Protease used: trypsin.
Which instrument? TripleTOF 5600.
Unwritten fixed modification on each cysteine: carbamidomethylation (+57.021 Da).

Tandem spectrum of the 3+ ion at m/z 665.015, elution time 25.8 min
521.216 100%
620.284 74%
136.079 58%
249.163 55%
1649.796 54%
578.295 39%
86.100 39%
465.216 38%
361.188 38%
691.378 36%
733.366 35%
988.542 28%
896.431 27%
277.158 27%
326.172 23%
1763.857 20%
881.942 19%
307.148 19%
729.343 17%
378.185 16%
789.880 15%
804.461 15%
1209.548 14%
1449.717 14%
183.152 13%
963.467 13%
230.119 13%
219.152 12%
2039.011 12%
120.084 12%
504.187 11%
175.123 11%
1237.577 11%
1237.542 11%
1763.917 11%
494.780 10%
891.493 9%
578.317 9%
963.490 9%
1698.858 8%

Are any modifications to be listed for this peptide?
The answer is no.

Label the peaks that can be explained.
{"a2": 249.163, "b2": 277.158, "y2": 307.148, "internal-PID": 326.172, "y3": 378.185, "y4": 465.216, "y9^2+": 494.780, "y5": 578.295, "y6": 691.378, "y7": 804.461, "y8": 891.493, "y9": 988.542, "y16-18": 1698.858}

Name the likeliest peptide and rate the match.
YLPIDSTTNPSLILSACK
Est. probability: 99%

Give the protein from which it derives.
Transaldolase (TALDO1, A0A6A5DZR9), residues 27 to 44.